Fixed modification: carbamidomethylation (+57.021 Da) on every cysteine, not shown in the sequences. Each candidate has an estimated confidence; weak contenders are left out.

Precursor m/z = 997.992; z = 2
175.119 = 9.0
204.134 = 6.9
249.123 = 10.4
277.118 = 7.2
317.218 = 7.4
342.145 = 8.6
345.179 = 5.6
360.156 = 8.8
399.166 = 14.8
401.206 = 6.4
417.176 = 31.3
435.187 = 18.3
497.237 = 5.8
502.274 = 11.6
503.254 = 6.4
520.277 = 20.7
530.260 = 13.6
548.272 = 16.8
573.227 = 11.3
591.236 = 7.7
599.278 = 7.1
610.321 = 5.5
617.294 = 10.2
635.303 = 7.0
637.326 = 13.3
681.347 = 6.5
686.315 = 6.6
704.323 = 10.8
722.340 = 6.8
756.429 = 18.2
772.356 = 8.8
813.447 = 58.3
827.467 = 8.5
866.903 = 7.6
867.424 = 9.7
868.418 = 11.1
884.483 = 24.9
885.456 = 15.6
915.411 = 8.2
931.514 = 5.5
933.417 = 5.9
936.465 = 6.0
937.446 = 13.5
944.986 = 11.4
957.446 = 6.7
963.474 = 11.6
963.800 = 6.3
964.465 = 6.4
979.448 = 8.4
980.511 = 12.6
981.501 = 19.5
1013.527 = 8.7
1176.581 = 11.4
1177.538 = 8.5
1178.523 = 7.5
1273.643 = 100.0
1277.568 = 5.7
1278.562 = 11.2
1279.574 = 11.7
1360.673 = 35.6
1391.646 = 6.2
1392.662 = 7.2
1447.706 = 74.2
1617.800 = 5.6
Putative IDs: unknown
Observed mass: 1993.969 Da

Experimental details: Sample conditions: organism: Synechococcus; treatment: cyanophage infection. The sample was digested using trypsin. Tandem mass spectra were obtained on Q Exactive by means of HCD fragmentation.